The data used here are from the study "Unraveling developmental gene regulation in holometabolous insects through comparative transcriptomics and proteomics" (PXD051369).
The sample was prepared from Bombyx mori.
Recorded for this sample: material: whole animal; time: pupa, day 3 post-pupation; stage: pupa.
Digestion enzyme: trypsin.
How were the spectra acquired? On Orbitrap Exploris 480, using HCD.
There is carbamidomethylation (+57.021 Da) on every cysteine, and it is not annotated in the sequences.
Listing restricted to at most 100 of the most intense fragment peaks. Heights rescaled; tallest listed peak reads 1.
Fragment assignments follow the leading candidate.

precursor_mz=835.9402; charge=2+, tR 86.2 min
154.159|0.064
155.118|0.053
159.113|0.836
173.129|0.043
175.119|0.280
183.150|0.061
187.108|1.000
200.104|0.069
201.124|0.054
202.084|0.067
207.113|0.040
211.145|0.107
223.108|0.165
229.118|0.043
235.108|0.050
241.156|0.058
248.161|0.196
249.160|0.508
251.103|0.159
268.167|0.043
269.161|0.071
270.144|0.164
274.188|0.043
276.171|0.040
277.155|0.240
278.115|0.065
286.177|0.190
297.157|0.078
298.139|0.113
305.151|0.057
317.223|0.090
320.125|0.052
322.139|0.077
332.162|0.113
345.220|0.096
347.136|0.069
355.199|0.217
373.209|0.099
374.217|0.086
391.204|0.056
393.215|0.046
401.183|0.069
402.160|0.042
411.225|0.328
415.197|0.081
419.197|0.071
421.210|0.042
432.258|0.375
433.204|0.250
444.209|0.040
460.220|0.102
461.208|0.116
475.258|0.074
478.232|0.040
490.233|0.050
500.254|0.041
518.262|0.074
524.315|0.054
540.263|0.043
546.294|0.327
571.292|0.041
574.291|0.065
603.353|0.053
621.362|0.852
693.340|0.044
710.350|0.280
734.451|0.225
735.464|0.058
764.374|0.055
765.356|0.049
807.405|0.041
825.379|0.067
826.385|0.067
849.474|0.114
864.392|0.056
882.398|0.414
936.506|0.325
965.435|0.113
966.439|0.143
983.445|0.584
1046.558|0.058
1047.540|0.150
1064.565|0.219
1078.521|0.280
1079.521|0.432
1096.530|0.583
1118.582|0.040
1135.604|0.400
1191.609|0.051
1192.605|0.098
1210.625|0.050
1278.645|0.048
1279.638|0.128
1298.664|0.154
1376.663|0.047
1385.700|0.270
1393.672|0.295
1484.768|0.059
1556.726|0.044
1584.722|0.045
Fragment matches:
- 248.161: y2 +TK
- 411.225: y3 +Y
- 524.315: y4 +L
- 621.362: y5 +P
- 734.451: y6 +L
- 849.474: y7 +D
- 936.506: y8 +S
- 1064.565: y9 +Q
- 1135.604: y10 +A
- 1298.664: y11 +Y
- 1385.700: y12 +S
- 1484.768: y13 +V
- 187.108: b2 +SV
- 286.177: b3 +V
- 373.209: b4 +S
- 393.215: y3-H2O
- 603.353: y5-H2O
- 1046.558: y9-H2O
- 1047.540: y9-NH3
- 1118.582: y10-NH3
- 268.167: b3-H2O
- 355.199: b4-H2O
- 518.262: b5-H2O
- 159.113: a2
- 322.139: SYA internal
- 421.210: VSYA internal
- 444.209: QSDL internal
- 475.258: PLYT internal
Top hit: SVVSYAQSDLPLYTK (near certain)
Modifications: none; Molecular formula: C76H119N17O25; Theoretical neutral mass: 1669.8563 Da; Mass error: +5.7 ppm; Matched intensity: 41%; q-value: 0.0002; Protein: ATP synthase subunit gamma (732965, Q1HPX4); Location: 190-204; Stretches of unproven order: S1-V2, T14-K15